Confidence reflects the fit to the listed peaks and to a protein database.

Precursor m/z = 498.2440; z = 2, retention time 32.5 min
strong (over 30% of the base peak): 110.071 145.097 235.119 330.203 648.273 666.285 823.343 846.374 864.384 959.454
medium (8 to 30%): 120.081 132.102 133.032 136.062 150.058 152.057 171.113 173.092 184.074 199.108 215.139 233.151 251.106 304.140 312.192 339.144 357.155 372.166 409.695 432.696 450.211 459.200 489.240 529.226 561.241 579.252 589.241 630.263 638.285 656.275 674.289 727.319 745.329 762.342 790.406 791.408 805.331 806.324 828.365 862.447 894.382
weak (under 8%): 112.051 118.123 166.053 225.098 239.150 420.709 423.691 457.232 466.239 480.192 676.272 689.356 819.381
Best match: HPSQESPTL [95%]
Modified residues: none; Chemical formula: C42H66N12O16; Mass error: +1.5 ppm; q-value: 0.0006; Protein match: Homeobox protein DLX-5 (DLX5, P56178)
Peak labels:
| m/z | ion |
|---|---|
| 110.071 | imm. H |
| 132.102 | y1 |
| 171.113 | int. PT-CO |
| 199.108 | int. PT |
| 215.139 | y2-H2O |
| 233.151 | y2 |
| 235.119 | b2 |
| 304.140 | b3-H2O |
| 312.192 | y3-H2O |
| 330.203 | y3 |
| 423.691 | b8-H2O(2+) |
| 432.696 | b8(2+) |
| 450.211 | b4 |
| 489.240 | prec-H2O(2+) |
| 529.226 | int. PSQES |
| 561.241 | b5-H2O |
| 579.252 | b5 |
| 638.285 | a6 |
| 648.273 | b6-H2O |
| 666.285 | b6 |
| 745.329 | b7-H2O |
| 846.374 | b8-H2O |
| 864.384 | b8 |

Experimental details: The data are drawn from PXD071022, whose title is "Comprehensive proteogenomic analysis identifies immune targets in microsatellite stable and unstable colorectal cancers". The origin of the sample is Homo sapiens. Sample conditions: material: primary tumor tissue (rectum); clinical group: rectum adenocarcinoma; extract: HLA class I peptides (W6/32 immunoprecipitation). A protease was not used on the sample before the peptides were measured. The experiment used Orbitrap Ascend as its mass spectrometer.